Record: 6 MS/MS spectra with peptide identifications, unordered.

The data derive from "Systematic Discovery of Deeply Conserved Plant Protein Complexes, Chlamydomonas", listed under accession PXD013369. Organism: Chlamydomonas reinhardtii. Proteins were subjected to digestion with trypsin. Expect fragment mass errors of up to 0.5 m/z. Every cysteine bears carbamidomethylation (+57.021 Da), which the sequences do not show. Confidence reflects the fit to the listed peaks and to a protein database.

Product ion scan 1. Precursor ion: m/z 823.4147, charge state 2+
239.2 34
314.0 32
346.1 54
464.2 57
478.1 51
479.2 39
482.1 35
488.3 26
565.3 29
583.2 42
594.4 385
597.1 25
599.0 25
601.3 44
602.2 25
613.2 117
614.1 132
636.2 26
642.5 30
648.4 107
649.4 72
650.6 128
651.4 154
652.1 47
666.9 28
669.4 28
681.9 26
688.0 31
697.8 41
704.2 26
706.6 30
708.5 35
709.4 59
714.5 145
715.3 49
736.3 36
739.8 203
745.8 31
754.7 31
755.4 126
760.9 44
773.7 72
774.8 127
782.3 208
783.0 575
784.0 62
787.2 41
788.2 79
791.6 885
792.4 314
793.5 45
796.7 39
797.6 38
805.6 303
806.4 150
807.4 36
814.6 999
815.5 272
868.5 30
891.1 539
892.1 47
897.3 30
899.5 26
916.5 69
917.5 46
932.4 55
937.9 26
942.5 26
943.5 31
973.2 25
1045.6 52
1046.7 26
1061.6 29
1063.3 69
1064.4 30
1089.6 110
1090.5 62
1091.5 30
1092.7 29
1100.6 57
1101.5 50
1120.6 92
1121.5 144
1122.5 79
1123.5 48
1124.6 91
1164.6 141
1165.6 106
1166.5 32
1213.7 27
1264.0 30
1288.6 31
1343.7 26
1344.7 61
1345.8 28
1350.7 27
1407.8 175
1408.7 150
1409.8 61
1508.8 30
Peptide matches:
1) HTGSVTM[+15.9949]SDIIEIAR: 0.99
Neutral mass: 1644.815 Da
Assigned peaks:
b2	239.2
b5-H2O	464.2
b5	482.1
y4	488.3
b6-H2O	565.3
y5	601.3
y6	714.5
y6 isotope	715.3
y14²⁺	755.4
p-H2O²⁺	814.6
y8-NH3	899.5
y8	916.5
y8 isotope	917.5
b9	932.4
y10	1164.6
y10 isotope	1165.6
y12	1350.7
y13	1407.8
y13 isotope	1408.7
y14	1508.8

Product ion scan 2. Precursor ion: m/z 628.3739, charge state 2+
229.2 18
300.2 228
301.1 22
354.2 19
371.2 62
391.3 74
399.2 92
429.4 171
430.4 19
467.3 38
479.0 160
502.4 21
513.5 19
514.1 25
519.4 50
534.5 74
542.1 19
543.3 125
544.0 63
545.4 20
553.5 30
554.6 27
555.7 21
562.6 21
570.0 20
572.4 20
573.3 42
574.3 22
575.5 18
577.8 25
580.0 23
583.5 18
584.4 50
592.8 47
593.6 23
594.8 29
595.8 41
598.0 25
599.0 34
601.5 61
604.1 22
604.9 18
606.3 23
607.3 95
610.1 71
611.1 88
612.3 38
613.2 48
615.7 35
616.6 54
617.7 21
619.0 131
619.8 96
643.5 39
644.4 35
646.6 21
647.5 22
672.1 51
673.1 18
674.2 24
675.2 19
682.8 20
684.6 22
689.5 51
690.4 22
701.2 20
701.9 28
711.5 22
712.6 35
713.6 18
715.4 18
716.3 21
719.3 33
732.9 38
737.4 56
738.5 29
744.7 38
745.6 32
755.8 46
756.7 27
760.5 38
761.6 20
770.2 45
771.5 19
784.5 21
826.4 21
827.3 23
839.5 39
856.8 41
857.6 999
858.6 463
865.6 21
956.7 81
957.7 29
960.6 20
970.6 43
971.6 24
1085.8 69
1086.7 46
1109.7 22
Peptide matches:
1) AVEVPAGLKPFK: 0.99
Neutral mass: 1254.733 Da
Assigned peaks:
b3	300.2
y3	391.3
b4	399.2
y8²⁺	429.4
y9²⁺	479.0
y4-NH3	502.4
y4	519.4
y10²⁺	543.3
b7-H2O	606.3
b7-NH3	607.3
y6	689.5
y6 isotope	690.4
b8	737.4
b8 isotope	738.5
y7	760.5
y7 isotope	761.6
y8	857.6
y8 isotope	858.6
b9	865.6
y9	956.7
y9 isotope	957.7
y10	1085.8
y10 isotope	1086.7
b11	1109.7

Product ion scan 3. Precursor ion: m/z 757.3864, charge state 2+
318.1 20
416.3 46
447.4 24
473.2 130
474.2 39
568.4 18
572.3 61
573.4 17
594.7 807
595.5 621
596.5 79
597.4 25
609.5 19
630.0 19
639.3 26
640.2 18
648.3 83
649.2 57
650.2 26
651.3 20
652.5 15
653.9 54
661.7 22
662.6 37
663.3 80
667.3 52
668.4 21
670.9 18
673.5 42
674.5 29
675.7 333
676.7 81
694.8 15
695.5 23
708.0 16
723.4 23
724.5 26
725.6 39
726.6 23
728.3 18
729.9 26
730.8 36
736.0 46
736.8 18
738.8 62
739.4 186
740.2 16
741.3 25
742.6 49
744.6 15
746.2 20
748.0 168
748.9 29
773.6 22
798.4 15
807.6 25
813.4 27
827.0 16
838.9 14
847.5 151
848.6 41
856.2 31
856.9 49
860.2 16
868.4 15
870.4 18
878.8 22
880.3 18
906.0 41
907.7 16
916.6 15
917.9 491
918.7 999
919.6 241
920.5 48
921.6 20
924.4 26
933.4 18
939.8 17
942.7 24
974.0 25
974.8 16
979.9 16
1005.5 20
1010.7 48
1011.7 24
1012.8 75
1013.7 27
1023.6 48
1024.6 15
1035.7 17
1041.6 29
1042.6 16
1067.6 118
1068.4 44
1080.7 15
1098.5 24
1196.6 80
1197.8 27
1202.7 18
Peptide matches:
1) FAVEGYSSTVGGAIR: 0.99
Neutral mass: 1512.758 Da
Assigned peaks:
y4	416.3
b4	447.4
y5	473.2
y5 isotope	474.2
y6	572.3
y6 isotope	573.4
y13²⁺	648.3
b6	667.3
b6 isotope	668.4
a8	813.4
y9	847.5
y9 isotope	848.6
b9-H2O	924.4
b10	1041.6
b10 isotope	1042.6
y11	1067.6
y11 isotope	1068.4
b11	1098.5
y12	1196.6
y12 isotope	1197.8

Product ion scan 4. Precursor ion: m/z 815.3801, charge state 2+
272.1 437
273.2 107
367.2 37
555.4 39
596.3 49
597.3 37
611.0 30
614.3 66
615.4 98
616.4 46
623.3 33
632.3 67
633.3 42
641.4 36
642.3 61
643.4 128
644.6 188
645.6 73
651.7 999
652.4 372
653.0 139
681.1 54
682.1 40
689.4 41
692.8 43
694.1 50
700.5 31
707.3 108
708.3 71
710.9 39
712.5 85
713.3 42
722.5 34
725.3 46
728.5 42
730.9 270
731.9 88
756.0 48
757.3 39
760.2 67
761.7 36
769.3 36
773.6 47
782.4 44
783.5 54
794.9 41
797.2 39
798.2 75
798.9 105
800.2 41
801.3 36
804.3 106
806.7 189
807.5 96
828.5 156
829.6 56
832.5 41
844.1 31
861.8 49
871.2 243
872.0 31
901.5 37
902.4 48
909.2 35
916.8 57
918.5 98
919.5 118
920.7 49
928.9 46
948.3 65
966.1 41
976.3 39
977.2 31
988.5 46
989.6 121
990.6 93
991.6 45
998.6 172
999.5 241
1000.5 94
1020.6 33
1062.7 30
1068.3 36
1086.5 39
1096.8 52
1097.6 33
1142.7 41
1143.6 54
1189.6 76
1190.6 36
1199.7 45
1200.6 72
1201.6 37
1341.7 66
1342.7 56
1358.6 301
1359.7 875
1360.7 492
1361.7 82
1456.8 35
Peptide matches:
1) LGPYGGSPGSDSPADPR: 0.90
Neutral mass: 1628.746 Da
Assigned peaks:
y2	272.1
y5	555.4
b7-H2O	614.3
b7	632.3
y6	642.3
y7	757.3
p-H2O²⁺	806.7
y9	901.5
b11	988.5
y10	998.6
y12	1142.7
y13	1199.7
b15	1358.6

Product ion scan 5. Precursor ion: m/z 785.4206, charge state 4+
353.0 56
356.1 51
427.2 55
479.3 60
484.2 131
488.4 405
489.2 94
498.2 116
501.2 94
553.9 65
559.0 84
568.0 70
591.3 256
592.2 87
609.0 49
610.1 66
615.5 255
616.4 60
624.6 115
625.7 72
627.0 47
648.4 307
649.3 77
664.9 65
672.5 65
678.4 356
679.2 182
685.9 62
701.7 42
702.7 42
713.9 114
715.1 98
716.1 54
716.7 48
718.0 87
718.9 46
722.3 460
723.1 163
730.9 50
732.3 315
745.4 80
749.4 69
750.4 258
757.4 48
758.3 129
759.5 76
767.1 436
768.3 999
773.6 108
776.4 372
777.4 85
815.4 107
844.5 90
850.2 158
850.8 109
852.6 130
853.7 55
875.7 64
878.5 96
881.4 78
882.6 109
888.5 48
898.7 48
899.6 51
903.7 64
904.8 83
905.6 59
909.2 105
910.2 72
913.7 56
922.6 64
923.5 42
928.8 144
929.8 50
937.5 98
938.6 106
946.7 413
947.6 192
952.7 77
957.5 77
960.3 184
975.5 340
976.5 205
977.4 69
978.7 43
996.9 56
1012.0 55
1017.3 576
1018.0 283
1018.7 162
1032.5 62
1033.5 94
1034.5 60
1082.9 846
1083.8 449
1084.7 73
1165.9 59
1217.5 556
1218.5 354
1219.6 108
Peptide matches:
1) AAAAAAAPAKPAATLPPHQVLNMPSLSPTMSR: 0.99
Neutral mass: 3137.653 Da
Assigned peaks:
b5	356.1
b6	427.2
y9²⁺	488.4
b7	498.2
y5	591.3
y5 isotope	592.2
b15²⁺	624.6
b9-H2O	648.4
b9-H2O isotope	649.3
y6	678.4
y6 isotope	679.2
b23³⁺	722.3
y21³⁺	750.4
y8	878.5
b28³⁺	882.6
b20²⁺	903.7
y27³⁺	928.8
y17²⁺	946.7
y9-H2O	957.5
b21²⁺	960.3
y9	975.5
y9 isotope	976.5
b22²⁺	1017.3
b13	1033.5
b13 isotope	1034.5
b23²⁺	1082.9

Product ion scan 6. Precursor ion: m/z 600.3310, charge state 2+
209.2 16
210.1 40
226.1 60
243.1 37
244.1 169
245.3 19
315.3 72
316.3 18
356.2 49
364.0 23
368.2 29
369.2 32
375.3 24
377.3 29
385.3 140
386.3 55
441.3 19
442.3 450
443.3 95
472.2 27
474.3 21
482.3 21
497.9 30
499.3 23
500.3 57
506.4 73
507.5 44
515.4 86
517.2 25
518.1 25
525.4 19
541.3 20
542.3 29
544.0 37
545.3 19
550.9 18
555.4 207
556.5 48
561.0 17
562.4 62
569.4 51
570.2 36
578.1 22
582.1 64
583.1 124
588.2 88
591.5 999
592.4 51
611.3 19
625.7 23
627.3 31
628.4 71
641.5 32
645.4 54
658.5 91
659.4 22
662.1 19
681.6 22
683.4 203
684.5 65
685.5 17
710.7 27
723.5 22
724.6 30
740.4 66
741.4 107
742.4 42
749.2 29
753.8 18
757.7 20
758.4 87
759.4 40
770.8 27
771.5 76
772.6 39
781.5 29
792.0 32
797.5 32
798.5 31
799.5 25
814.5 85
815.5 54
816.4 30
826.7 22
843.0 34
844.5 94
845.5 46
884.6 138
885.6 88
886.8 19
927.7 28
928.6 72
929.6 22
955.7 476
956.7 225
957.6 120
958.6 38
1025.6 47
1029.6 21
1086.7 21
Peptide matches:
1) LGTNMQLGPLR: 0.99
Neutral mass: 1198.647 Da
Assigned peaks:
a3	244.1
b4-NH3	369.2
y3	385.3
b4	386.3
y4	442.3
y4 isotope	443.3
b5-H2O	499.3
b5-NH3	500.3
y9²⁺	515.4
b5	517.2
y5	555.4
y5 isotope	556.5
p-H2O²⁺	591.5
b6-H2O	627.3
b6-NH3	628.4
b6	645.4
y6	683.4
y6 isotope	684.5
b7-H2O	740.4
b7-NH3	741.4
b7-NH3 isotope	742.4
b7	758.4
b7 isotope	759.4
y7	814.5
y8	928.6
y8 isotope	929.6
b10	1025.6
y9	1029.6